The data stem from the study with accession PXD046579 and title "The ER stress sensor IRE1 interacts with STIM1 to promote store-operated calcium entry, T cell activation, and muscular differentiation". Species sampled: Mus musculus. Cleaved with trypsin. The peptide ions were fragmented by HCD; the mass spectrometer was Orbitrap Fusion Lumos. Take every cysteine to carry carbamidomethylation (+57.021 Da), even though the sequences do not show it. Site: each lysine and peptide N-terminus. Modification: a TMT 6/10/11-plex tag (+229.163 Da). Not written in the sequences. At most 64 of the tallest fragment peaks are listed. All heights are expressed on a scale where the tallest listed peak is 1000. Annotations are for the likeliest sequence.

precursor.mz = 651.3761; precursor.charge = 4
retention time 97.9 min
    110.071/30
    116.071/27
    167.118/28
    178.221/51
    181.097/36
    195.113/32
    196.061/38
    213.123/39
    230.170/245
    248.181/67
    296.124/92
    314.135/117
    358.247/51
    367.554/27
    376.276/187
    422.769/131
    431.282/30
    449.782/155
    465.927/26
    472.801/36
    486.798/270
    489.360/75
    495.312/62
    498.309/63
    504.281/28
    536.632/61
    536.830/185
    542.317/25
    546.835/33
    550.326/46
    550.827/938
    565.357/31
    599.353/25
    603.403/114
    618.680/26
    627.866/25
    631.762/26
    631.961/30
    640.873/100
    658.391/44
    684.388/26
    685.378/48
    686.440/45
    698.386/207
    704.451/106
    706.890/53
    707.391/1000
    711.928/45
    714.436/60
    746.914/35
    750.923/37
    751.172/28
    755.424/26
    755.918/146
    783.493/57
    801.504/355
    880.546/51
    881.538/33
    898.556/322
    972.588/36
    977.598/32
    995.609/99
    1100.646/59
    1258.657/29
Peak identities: 707.391 b8++, 550.827 b5++, 801.504 y5+, 898.556 y6+, 486.798 b4++, 230.170 tag ion, 698.386 b8-H2O++, 376.276 y1+, 449.782 y6++, 755.918 b9++, 422.769 b3++, 314.135 internal-PTD, 603.403 y3+, 704.451 y4+, 640.873 b7-H2O++, 995.609 y7+, 296.124 internal-PTD-H2O, 489.360 y2+, 498.309 y7++, 1100.646 b5+, 783.493 y5-H2O+, 358.247 b2++, 880.546 y6-H2O+, 686.440 y4-H2O+, 972.588 b4+, 746.914 b9-H2O++, 881.538 y6-NH3+, 546.835 y8++, 195.113 internal-PP, 977.598 y7-H2O+, 167.118 internal-PP-CO, 599.353 b6++, 542.317 b5-NH3++
Candidate: QKEQQPTDPPPPPTNLK
Reliability: 99%
Modifications: only the fixed ones
Elemental formula: C108[13C]12H195N26[15N]3O34
Calculated mass: 2601.4735 Da
Mass error: +0.7 ppm
Share of listed intensity explained: 80%
Organism: Mus musculus